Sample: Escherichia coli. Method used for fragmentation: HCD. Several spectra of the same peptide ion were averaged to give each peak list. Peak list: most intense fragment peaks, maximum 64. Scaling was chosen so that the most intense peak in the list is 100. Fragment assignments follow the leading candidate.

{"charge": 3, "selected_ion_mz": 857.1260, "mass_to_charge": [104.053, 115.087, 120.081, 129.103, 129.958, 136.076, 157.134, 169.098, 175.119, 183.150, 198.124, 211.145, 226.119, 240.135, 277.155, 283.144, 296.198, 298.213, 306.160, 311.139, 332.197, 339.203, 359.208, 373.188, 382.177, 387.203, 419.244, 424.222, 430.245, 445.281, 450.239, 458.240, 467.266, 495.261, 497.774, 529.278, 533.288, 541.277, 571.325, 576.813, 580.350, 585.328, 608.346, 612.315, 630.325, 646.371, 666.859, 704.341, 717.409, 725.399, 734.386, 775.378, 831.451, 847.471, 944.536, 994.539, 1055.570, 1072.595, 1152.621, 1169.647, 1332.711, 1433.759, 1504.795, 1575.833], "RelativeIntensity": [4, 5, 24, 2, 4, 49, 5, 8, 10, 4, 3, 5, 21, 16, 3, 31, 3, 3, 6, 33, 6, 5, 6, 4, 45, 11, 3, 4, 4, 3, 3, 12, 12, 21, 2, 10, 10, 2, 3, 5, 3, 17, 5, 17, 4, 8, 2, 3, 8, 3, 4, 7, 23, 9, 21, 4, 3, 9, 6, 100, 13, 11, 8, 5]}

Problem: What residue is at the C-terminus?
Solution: Residue: arginine (R).

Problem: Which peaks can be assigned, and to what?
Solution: {"175.119": "y1 +R", "306.160": "y2 +M", "419.244": "y3 +I", "533.288": "y4 +N", "646.371": "y5 +L", "717.409": "y6 +A", "359.208": "y6++", "831.451": "y7 +N", "944.536": "y8 +L", "1072.595": "y9 +Q", "1169.647": "y10 +P", "585.328": "y10++", "1332.711": "y11 +Y", "666.859": "y11++", "1433.759": "y12 +T", "1504.795": "y13 +A", "1575.833": "y14 +A", "311.139": "b2 +YF", "382.177": "b3 +A", "495.261": "b4 +I", "608.346": "b5 +I", "847.471": "b8 +PAA", "994.539": "b9 +F", "1055.570": "y9-NH3", "1152.621": "y10-NH3", "576.813": "y10-NH3++", "283.144": "a2", "467.266": "a4", "580.350": "a5", "169.098": "internal PA", "183.150": "internal IP-CO", "198.124": "internal PQ-CO", "211.145": "internal IP", "226.119": "internal PQ", "240.135": "internal PAA", "298.213": "internal AII", "332.197": "internal FAI", "339.203": "internal PQL", "387.203": "internal PAAF", "445.281": "internal FAII", "458.240": "internal PAAFA", "529.278": "internal PAAFAA", "104.053": "M immonium", "120.081": "F immonium", "136.076": "Y immonium"}

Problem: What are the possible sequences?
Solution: YFAIIPAAFAATYPQLNALNIMR (0.99)

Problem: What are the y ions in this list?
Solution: y1, y2, y3, y4, y5, y6, y7, y8, y9, y10, y11, y12, y13 and y14.

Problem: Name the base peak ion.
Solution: Assignment for m/z 1169.647: y10, i.e. the last 10 residues (PQLNALNIMR), charge 1+.